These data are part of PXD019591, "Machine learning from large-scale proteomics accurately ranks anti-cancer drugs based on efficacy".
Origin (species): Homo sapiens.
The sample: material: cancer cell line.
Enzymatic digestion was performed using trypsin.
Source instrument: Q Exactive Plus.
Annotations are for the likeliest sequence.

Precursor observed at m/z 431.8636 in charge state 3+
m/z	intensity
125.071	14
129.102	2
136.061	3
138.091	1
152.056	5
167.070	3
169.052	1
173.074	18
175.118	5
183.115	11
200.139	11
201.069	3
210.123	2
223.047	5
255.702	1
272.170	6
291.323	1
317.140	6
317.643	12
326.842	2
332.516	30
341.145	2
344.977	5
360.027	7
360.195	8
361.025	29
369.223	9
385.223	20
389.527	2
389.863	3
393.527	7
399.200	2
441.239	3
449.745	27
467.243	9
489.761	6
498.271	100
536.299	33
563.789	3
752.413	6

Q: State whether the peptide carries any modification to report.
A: Yes. The peptide carries the following: phosphorylation on S1.

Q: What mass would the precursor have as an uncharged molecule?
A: Computed: 1292.569 Da. Method: (m/z − 1.00728) × 3.

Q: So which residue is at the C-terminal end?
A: It is arginine (R).

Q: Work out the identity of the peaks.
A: y1 175.118, y2 272.170, y6(2+) 385.223, y7(2+) 449.745, y8(2+) 498.271, y8(3+) 332.516, y9(2+) 563.789, y6-NH3 752.413, y8-NH3(2+) 489.761, b2-H3PO4 201.069, prec-H3PO4(3+) 399.200, int(PEN) 341.145

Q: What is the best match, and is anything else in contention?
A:
1) S[+79.9663]MPENLNRPR | very strong